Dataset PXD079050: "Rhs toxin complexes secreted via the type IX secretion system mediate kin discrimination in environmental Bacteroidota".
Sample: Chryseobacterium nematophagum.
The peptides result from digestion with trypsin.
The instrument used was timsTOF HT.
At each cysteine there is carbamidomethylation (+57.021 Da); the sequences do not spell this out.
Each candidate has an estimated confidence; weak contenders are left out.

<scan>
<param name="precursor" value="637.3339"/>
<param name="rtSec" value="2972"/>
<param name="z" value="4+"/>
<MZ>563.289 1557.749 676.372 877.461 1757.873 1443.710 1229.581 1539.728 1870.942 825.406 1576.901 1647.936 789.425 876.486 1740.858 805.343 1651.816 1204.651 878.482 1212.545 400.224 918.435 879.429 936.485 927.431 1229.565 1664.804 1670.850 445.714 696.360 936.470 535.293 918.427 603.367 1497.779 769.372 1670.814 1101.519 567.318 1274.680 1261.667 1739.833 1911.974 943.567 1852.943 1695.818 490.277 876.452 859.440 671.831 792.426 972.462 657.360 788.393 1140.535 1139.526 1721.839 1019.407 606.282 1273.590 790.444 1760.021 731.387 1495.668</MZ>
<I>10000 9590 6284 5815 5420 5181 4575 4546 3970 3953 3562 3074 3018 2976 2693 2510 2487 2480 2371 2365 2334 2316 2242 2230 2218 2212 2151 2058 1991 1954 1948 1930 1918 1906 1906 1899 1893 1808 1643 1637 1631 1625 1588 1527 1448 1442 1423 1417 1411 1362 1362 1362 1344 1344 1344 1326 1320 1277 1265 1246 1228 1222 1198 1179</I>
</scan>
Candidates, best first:
1. KTSM[Oxidation]VLLSLNTLQEFEEYKEK - 99%
Mods: oxidation on M4 | Calculated monoisotopic mass: 2545.2986 Da | Order not fixed by the main ion series: K1-V5, Y18-K21
Interpreted peaks:
567.318	y4
696.360	y5
825.406	y6
972.462	y7
1101.519	y8
1229.565	y9
671.831	y10^2+
1443.710	y11
1557.749	y12
1670.814	y13
1757.873	y14
879.429	y14^2+
1870.942	y15
563.289	b5
676.372	b6
876.486	b8
1204.651	b11
1212.545	y9-NH3
606.282	y9-H2O^2+
1539.728	y12-H2O
1739.833	y14-H2O
1740.858	y14-NH3
1852.943	y15-H2O
535.293	a5